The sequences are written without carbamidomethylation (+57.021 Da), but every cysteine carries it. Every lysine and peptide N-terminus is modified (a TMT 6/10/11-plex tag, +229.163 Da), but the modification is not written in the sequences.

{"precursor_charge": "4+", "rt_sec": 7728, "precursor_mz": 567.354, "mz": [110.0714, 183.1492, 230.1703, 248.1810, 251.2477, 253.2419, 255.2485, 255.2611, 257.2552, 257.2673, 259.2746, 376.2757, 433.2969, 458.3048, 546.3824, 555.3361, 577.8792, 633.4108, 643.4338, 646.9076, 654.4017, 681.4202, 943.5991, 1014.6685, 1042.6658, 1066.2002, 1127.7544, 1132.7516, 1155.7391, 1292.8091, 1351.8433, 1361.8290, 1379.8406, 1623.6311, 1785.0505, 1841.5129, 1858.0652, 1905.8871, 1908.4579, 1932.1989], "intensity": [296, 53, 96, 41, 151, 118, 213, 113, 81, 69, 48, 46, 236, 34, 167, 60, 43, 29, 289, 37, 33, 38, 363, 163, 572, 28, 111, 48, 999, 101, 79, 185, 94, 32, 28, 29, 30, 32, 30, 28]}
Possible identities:
  NKLEVLHSMLPLGK	99%
Calculated monoisotopic mass: 2265.3851 Da | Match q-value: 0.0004 | Protein match: Hexose-6-phosphate dehydrogenase (glucose 1-dehydrogenase) (A0A3Q2CHZ9) | Position in protein: 297-310 | Neutral mass: 2265.387 Da | Order not fixed by the main ion series: N1-E4, M9-L10
Annotated peaks: 110.0714 (H immonium); 230.1703 (whole tag); 376.2757 (y1+); 433.2969 (y2+); 546.3824 (y3+); 643.4338 (y4+); 646.9076 (b7++); 681.4202 (b8-H2O++); 943.5991 (b4+); 1014.6685 (a5+); 1042.6658 (b5+); 1127.7544 (a6+); 1155.7391 (b6+); 1292.8091 (b7+); 1351.8433 (a8+); 1361.8290 (b8-H2O+); 1379.8406 (b8+)

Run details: Derived from Cyprinodon variegatus. The sample: run type: fraction series; material: liver; sex: male; TMT mix: 5 ethinyl estradiol 100 ng/L pools and 5 solvent control (DMSO) pools; time: 7 days exposure. Peptides were produced with trypsin as the protease. Instrument of acquisition: LTQ Orbitrap Elite.